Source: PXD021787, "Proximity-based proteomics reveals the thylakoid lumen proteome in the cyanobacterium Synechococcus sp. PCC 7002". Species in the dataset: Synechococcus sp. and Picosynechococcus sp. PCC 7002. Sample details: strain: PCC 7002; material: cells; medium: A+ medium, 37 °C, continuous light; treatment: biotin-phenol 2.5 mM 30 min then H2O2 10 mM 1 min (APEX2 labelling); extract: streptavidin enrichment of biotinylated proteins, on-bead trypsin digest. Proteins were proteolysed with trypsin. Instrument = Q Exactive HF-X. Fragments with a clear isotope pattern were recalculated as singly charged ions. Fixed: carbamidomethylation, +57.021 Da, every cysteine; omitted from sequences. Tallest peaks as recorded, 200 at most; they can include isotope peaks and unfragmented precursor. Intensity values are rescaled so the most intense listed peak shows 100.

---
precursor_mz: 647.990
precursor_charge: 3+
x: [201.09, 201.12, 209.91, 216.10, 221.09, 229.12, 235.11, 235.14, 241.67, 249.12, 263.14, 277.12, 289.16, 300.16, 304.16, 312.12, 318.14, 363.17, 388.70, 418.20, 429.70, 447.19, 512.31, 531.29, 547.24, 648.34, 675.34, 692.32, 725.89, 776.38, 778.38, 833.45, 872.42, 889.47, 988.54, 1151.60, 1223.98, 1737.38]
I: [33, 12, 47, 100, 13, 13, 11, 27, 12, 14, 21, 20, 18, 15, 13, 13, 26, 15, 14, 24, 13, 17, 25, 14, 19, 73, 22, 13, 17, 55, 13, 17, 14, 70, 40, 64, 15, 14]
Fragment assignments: y3 +GGR at 289.16, y4 +E at 418.20, y5 +E at 547.24, y6 +K at 675.34, y7 +T at 776.38, y7²⁺ at 388.70, y8 +L at 889.47, y9 +V at 988.54, y10 +Y at 1151.60, b2 +TN at 216.10, b3 +F at 363.17, internal EA at 201.09, internal EV-CO at 201.12, internal EV at 229.12, internal VY-CO at 235.14, internal FE-CO at 249.12, internal VY at 263.14, internal FE at 277.12, internal AEV at 300.16
Assignment: TNFEAEVYVLTKEEGGR [very high]
Chemical formula: C85H132N22O30
Share of listed intensity explained: 61%
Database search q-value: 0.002
Neutral mass: 1940.948 Da
Cleavage: one end was not made by the enzyme